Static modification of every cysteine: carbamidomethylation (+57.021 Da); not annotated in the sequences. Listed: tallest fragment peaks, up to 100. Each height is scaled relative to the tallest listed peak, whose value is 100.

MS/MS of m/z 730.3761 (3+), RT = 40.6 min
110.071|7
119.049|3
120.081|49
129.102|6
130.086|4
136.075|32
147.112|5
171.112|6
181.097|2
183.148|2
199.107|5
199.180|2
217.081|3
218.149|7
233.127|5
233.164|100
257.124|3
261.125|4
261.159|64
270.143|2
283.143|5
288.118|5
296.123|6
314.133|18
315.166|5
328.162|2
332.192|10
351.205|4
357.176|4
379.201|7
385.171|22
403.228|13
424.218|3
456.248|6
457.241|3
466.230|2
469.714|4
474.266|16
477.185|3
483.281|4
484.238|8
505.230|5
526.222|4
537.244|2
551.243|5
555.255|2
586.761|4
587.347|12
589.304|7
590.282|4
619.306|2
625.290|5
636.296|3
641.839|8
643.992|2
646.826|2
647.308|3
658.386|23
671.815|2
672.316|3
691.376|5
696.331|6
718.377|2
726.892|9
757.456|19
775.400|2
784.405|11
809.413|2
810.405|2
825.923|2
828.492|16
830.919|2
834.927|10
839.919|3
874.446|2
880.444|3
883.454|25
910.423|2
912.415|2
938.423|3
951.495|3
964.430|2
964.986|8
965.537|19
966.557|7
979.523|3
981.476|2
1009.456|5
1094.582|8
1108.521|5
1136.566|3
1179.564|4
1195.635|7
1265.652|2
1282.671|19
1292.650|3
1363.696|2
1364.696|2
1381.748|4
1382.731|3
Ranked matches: {"IFYPTDAVSTEHAVALAANAK": "firm"}
Modified residues: none
Chemical formula: C99H153N25O31
Calculated monoisotopic mass: 2188.1164 Da
Precursor mass error: -4.5 ppm
Matched intensity: 78%
Cleavages seen: 19 of 20
Residues the ladder does not order: I1-F2
Interpreted peaks:
147.112 → y1 +K
218.149 → y2 +A
332.192 → y3 +N
403.228 → y4 +A
474.266 → y5 +A
587.347 → y6 +L
658.386 → y7 +A
757.456 → y8 +V
828.492 → y9 +A
483.281 → y10(2+) +H
1094.582 → y11 +E
1195.635 → y12 +T
1282.671 → y13 +S
641.839 → y13(2+)
1381.748 → y14 +V
691.376 → y14(2+)
726.892 → y15(2+) +A
784.405 → y16(2+) +D
834.927 → y17(2+) +T
883.454 → y18(2+) +P
589.304 → y18(3+)
964.986 → y19(2+) +Y
261.159 → b2 +IF
424.218 → b3 +Y
129.102 → y1-H2O
130.086 → y1-NH3
315.166 → y3-NH3
457.241 → y5-NH3
1265.652 → y13-NH3
718.377 → y15-NH3(2+)
775.400 → y16-H2O(2+)
825.923 → y17-H2O(2+)
874.446 → y18-H2O(2+)
672.316 → b12-H2O(2+)
233.164 → a2
171.112 → AV internal
181.097 → PT-H2O internal
199.107 → PT internal
217.081 → TD internal
233.127 → YP-CO internal
257.124 → AAN internal
261.125 → YP internal
288.118 → TDA internal
296.123 → PTD-H2O internal
314.133 → PTD internal
328.162 → AANA internal
385.171 → PTDA internal
484.238 → PTDAV internal
110.071 → imm H
120.081 → imm F
136.075 → imm Y

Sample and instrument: organism=Homo sapiens. For these spectra the fragmentation method was HCD.